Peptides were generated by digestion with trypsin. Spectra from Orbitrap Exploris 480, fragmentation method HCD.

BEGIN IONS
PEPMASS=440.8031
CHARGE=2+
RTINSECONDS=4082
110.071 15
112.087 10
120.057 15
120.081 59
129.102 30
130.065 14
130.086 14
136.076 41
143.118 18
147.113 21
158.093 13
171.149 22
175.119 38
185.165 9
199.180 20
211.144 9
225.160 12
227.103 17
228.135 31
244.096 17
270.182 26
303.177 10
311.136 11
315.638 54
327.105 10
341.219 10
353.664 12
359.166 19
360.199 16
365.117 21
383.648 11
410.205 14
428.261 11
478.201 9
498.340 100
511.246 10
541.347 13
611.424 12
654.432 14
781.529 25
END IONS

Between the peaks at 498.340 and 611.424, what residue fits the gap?
Here the gap is 113.084, a match for leucine or isoleucine (L/I) with its residue mass of 113.084.

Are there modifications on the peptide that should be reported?
No reportable modification.

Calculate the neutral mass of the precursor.
M = (m/z − 1.00728) × 2 = 879.592 Da.

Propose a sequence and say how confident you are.
#1 VGLIPILR, secure, 98%

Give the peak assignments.
immonium R-NH3	112.09
a2+	129.10
y1-NH3+	158.09
y1+	175.12
b3+	270.18
y4+	498.34
y5+	611.42
y7+	781.53

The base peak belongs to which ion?
The ion y4+ accounts for m/z 498.340: the last 4 residues (PILR), charge 1+.

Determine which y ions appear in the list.
y1, y4, y5 and y7.

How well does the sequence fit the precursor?
The mass error is +1.2 ppm, as the calculated m/z is 440.8026.

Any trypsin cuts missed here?
No site was missed.